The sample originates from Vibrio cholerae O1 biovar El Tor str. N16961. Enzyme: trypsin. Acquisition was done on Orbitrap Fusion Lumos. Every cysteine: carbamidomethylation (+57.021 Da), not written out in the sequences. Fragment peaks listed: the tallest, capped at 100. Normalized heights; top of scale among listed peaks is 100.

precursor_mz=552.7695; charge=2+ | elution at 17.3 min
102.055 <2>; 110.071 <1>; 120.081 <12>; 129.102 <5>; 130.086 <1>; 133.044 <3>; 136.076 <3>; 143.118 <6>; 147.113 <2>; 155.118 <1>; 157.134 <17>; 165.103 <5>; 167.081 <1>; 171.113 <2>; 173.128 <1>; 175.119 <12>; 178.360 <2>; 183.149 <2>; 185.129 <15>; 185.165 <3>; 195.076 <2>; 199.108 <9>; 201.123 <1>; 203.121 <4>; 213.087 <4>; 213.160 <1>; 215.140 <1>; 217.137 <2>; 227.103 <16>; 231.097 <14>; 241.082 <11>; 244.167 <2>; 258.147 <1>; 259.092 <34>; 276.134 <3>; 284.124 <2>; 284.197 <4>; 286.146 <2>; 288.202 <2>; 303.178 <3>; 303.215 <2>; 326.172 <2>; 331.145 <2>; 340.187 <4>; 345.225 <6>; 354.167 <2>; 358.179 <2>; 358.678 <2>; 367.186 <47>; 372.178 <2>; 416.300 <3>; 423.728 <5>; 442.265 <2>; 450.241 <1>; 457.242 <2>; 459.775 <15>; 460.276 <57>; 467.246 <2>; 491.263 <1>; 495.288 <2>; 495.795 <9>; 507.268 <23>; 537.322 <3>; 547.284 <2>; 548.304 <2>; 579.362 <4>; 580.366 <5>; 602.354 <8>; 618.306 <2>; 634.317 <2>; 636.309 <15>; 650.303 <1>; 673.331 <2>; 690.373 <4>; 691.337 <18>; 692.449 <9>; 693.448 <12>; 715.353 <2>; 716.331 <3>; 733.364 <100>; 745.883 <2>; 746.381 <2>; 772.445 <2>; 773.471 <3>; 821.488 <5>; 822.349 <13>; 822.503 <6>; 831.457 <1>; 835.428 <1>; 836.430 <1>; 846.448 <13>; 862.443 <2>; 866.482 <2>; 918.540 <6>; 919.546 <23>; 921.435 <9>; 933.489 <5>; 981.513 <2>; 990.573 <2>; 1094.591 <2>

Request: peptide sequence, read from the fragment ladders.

A neutral mass of 1103.524 Da follows from the precursor at m/z 552.7695 with charge 2+.

y series, read from the C-terminus, beginning at water plus a proton (19.018):
y1 175.119: +156.101 = R
y2 303.178: +128.059 = Q
y4 507.268: +204.090 = a gap, perhaps F + G
y5 636.309: +129.041 = E
y6 733.364: +97.055 = P
y7 846.448: +113.084 = L/I
How far from the last y ion to MH+? 258.08 = perhaps E + E

b ions: N-terminus first, starting mass one proton (1.007):
b2 259.092: +258.085 = perhaps E + E
b3 372.178: +113.086 = L/I

Sequence with mass gaps: <gap 258.085>LPE<gap 204.090>QR. Any L could be I.

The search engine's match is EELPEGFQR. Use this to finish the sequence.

EE weighs 258.085, for the gap of 258.085.
GF weighs 204.090, for the gap of 204.090.
The whole peptide comes to 1103.525 Da, against 1103.524 measured.

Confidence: 99%
What each peak is:
ion	m/z
a1	102.06
immonium F	120.08
y1	175.12
PE-CO internal	199.11
PE internal	227.10
a2	231.10
b2-H2O	241.08
b2	259.09
FQ internal	276.13
PEG internal	284.12
y2	303.18
ELP internal	340.19
b3-H2O	354.17
y6-H2O++	358.18
y6++	367.19
b3	372.18
y7++	423.73
y4	507.27
y5-H2O	618.31
y5	636.31
y6-H2O	715.35
y6-NH3	716.33
y6	733.36
y7	846.45
Another precursor seems to contribute: IAPELYLKR (2+, m/z 551.83): b2 185.13, y2 303.22, y3 416.30, y4 579.36, y5 692.45, y6 821.49, y7 918.54